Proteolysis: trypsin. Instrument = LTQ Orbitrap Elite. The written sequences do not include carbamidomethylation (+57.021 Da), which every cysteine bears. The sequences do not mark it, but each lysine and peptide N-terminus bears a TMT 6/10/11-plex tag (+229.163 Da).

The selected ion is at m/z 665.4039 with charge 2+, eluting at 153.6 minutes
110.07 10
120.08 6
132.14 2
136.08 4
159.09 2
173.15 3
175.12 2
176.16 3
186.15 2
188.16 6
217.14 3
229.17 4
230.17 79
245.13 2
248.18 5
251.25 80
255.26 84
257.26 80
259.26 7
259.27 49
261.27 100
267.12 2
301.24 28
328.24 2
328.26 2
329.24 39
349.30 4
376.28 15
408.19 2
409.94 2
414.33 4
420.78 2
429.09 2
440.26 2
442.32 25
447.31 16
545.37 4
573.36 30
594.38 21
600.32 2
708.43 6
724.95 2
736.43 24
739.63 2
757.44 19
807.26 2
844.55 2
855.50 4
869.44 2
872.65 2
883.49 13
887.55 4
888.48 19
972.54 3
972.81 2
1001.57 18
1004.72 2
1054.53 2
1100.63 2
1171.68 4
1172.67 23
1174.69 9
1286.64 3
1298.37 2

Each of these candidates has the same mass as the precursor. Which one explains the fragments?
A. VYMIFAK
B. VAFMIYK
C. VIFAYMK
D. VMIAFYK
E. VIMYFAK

The answer is E, VIMYFAK. Per candidate, the matched b and y ions number 7 for A, 3 for B, 5 for C, 5 for D and 11 for E.

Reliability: secure, 99%
Peak identities: immonium F = 120.08 | immonium Y = 136.08 | intact tag = 230.17 | a1 = 301.24 | b1 = 329.24 | y1 = 376.28 | a2 = 414.33 | b2 = 442.32 | y2 = 447.31 | a3 = 545.37 | b3 = 573.36 | y3 = 594.38 | a4 = 708.43 | b4 = 736.43 | y4 = 757.44 | a5 = 855.50 | b5 = 883.49 | y5 = 888.48 | y6 = 1001.57